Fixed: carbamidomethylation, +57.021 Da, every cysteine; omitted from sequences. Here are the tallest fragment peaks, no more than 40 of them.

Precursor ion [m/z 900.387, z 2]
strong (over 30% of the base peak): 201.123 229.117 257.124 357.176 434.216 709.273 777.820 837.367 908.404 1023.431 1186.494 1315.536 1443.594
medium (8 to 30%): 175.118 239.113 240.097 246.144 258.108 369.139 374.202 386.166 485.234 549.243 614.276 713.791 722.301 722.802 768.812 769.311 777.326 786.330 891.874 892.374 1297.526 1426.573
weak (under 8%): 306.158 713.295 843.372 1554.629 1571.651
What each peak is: 175.118 (y1), 306.158 (y2), 434.216 (y3), 549.243 (y4), 709.273 (y5), 837.367 (y6), 908.404 (y7), 1023.431 (y8), 1186.494 (y9), 1315.536 (y10), 1443.594 (y11), 722.301 (y11 2+), 1571.651 (y12), 786.330 (y12 2+), 229.117 (b2), 357.176 (b3), 485.234 (b4), 614.276 (b5), 892.374 (b7), 1297.526 (y10-H2O), 1426.573 (y11-NH3), 713.295 (y11-H2O 2+), 713.791 (y11-NH3 2+), 1554.629 (y12-NH3), 777.326 (y12-H2O 2+), 777.820 (y12-NH3 2+), 201.123 (a2), 891.874 (prec-NH3 2+), 240.097 (internal QE-H2O), 257.124 (internal QQ), 258.108 (internal QE), 386.166 (internal QQE), 722.802 (y11 2+ iso1)
Peptide: DIQQEYDAKCDQMR
Estimated probability: 0.99
Close rivals: none close
Modifications: only the fixed ones
Calculated mass: 1798.7614 Da
Share of listed intensity explained: 92%
Bond coverage: 12 of 13
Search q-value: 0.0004
Residues the ladder does not order: D1-I2

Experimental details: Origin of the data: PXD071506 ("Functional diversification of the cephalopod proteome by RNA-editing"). Organisms in this study: Homo sapiens and Doryteuthis pealeii. The protease here was trypsin. Acquisition: HCD on Orbitrap Exploris 480.